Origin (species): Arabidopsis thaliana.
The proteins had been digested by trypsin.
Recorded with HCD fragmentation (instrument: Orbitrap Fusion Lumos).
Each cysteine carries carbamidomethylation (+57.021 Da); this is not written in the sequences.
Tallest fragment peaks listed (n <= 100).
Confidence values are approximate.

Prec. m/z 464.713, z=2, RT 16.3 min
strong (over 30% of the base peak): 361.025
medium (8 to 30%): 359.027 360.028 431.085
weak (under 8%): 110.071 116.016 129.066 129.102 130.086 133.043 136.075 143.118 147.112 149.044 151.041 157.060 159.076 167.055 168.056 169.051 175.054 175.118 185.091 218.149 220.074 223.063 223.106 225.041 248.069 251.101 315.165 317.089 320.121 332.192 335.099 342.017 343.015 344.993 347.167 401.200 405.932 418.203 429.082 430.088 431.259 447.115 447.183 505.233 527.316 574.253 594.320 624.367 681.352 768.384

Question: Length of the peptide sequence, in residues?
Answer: The peptide has 8 residues.

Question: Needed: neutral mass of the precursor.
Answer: The value is 927.411 Da, the product of (m/z − 1.00728) and 2.

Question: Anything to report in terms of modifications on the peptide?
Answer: None.

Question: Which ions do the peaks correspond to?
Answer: y1-H2O at 129.102, y1-NH3 at 130.086, a1 at 133.043, imm(Y) at 136.075, y1 at 147.112, y2 at 218.149, a2 at 220.074, b2 at 248.069, y3-NH3 at 315.165, b3-H2O at 317.089, y3 at 332.192, b3 at 335.099, y4 at 431.259, y5 at 594.320, y6 at 681.352, y7 at 768.384

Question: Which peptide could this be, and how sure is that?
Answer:
* CSSYVNAK: almost certain

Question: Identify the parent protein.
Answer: Beta-glucosidase 23 (BGLU23, Q9SR37), residues 222 to 229 (other genes whose proteins hold it: 2).

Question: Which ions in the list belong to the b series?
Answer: b2 and b3.

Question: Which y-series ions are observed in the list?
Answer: y1, y2, y3, y4, y5, y6 and y7.

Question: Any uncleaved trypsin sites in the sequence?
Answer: Zero.